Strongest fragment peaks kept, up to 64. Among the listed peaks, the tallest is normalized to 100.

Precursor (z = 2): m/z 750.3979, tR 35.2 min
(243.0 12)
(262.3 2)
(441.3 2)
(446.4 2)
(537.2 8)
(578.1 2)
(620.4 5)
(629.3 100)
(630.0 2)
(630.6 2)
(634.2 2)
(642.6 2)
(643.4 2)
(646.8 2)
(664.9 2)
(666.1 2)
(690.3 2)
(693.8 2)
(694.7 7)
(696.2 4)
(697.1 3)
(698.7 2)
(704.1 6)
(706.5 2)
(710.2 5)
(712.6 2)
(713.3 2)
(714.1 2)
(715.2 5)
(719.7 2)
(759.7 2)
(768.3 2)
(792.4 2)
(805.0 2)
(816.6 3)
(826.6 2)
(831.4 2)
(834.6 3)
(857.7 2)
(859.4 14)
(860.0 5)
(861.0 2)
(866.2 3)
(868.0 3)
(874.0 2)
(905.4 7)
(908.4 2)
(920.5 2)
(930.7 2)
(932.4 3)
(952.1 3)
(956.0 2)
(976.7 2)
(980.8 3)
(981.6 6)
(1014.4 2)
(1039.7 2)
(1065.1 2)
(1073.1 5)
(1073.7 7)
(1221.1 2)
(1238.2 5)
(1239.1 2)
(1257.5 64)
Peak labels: y2 +SR (262.3), y4 +AI (446.4), y8 (834.6), y9 +A (905.4), y11 +PA (1073.7), y11^2 (537.2), y13 +PS (1257.5), y13^2 (629.3), b2 +[Carbamidomethyl]-NA (243.0), b7 (666.1), b6-17 (578.1)
Ranking: {"[Carbamidomethyl]-NAPSPAATSSLAISR": "more likely than not"}
Measured neutral mass: 1498.781 Da

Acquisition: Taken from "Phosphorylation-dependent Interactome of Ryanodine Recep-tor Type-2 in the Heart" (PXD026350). The sample originates from Mus musculus. Sample details: material: heart ventricle lysate. enzyme=trypsin. MS/MS on LTQ Orbitrap Discovery, fragmentation by CID. Fragments were measured at unit resolution, so match them within 0.5 m/z.